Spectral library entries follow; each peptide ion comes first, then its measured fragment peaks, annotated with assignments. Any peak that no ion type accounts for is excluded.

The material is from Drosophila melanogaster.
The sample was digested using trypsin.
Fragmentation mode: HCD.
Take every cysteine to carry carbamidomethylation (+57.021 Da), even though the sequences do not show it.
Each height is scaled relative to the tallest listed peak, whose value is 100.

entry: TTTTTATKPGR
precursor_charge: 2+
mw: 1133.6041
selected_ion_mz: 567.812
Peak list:
175.108|69 <a2>,
175.119|20 <y1>,
185.093|68 <b2-H2O>,
203.103|74 <b2>,
286.141|47 <b3-H2O>,
304.152|10 <b3>,
329.194|81 <y3>,
387.188|22 <b4-H2O>,
416.238|9 <y8++>,
457.289|25 <y4>,
466.765|12 <y9++>,
517.289|10 <y10++>,
558.338|76 <y5>,
629.375|87 <y6>,
712.409|9 <y7-H2O>,
730.424|100 <y7>,
831.472|69 <y8>,
932.520|90 <y9>
Assignment confidence: 0.99